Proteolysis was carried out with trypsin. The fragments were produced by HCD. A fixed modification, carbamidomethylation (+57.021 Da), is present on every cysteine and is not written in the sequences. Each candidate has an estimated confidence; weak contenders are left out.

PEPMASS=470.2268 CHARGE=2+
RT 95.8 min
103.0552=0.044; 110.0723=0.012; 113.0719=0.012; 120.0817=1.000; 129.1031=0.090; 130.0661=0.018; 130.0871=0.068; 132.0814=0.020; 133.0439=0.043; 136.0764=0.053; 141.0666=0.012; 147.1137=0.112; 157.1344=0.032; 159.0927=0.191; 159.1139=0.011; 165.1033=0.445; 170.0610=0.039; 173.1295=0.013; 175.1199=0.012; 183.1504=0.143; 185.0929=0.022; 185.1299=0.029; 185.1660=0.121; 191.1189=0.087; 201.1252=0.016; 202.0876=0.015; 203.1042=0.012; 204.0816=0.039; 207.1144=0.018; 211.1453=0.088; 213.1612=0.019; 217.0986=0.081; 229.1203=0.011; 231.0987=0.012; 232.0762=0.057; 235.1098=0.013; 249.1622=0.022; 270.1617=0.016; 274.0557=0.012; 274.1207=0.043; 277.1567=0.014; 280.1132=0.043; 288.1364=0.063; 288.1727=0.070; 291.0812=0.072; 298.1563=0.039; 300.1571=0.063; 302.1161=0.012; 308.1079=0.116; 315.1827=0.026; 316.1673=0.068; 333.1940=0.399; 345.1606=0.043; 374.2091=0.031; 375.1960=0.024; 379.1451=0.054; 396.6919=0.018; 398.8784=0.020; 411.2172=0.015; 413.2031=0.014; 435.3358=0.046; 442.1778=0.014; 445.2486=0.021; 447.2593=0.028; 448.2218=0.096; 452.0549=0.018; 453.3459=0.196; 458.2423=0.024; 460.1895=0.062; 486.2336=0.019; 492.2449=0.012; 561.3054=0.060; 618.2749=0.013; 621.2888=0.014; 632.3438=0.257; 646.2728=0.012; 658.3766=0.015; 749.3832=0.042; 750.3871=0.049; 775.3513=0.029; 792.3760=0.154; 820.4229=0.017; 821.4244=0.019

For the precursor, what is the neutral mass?
It is 938.439 Da, since (m/z − 1.00728) × 2 gives that value.

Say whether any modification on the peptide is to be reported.
Yes, list deamidation on N5.

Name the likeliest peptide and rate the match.
* FCALN(+0.98)WK - 99%

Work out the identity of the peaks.
120.0817 immonium F
129.1031 y1-H2O
130.0871 y1-NH3
133.0439 immonium C(cam)
147.1137 y1
157.1344 AL-CO internal
159.0927 immonium W
185.1299 AL internal
201.1252 LN(+0.98)-CO internal
204.0816 CA-CO internal
229.1203 LN(+0.98) internal
232.0762 CA internal
274.1207 N(+0.98)W-CO internal
280.1132 a2
300.1571 ALN(+0.98) internal
302.1161 N(+0.98)W internal
308.1079 b2
315.1827 y2-H2O
316.1673 y2-NH3
333.1940 y2
345.1606 CAL internal
379.1451 b3
396.6919 y6 2+
448.2218 y3
460.1895 CALN(+0.98) internal
486.2336 ALN(+0.98)W internal
561.3054 y4
632.3438 y5
775.3513 y6-NH3
792.3760 y6

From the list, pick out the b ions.
b2 and b3.

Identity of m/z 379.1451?
m/z 379.1451 = b3; the first 3 residues (FCA), charge 1+.

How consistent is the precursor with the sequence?
Against the calculated m/z of 470.2233, the error is +7.5 ppm.

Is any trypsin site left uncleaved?
None present.